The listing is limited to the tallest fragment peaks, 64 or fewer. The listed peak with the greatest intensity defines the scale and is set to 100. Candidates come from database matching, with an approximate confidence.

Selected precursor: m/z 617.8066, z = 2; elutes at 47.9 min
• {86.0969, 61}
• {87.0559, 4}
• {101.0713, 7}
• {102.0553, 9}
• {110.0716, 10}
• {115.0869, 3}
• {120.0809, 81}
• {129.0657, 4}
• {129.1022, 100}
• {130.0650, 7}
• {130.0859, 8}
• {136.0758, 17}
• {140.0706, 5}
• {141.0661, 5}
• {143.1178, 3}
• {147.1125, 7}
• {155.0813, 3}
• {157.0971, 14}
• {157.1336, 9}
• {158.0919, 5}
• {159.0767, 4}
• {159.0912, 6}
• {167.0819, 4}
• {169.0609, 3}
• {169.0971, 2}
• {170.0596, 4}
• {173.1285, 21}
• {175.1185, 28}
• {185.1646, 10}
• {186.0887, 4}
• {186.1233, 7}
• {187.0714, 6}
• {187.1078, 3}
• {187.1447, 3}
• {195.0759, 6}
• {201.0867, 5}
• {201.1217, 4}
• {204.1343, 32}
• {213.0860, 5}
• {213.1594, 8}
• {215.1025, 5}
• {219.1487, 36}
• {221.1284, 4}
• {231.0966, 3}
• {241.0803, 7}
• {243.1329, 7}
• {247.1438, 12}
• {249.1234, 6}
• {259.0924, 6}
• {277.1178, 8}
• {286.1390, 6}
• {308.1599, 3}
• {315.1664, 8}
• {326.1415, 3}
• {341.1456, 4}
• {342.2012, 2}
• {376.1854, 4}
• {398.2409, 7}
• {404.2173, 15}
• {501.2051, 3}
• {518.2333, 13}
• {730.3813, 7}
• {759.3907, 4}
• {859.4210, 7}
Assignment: VFEELVNNDR (0.99)
Calculated monoisotopic mass: 1233.5990 Da | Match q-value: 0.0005 | From protein: UDP-N-acetyl-D-mannosamine dehydrogenase (wecC, A0A0B6ASU1) | Neutral mass: 1233.599 Da | Residues whose order the peaks leave open: V1-F2, L5-V6, N7-D9
Annotation: 175.1185 y_1 +R, 518.2333 y_4 +NND, 730.3813 y_6 +LV, 859.4210 y_7 +E, 247.1438 b_2 +VF, 376.1854 b_3 +E, 158.0919 y_1-17, 501.2051 y_4-17, 219.1487 a_2, 342.2012 int(ELV), 86.0969 imm. L/I, 87.0559 imm. N, 102.0553 imm. E, 120.0809 imm. F

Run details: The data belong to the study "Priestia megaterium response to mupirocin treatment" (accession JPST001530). This sample is of Priestia megaterium NBRC 15308 = ATCC 14581 origin. Experimental condition: strain: NBRC 15308 (ATCC 14581). Proteolysis: trypsin. Note that the instrument was Q Exactive.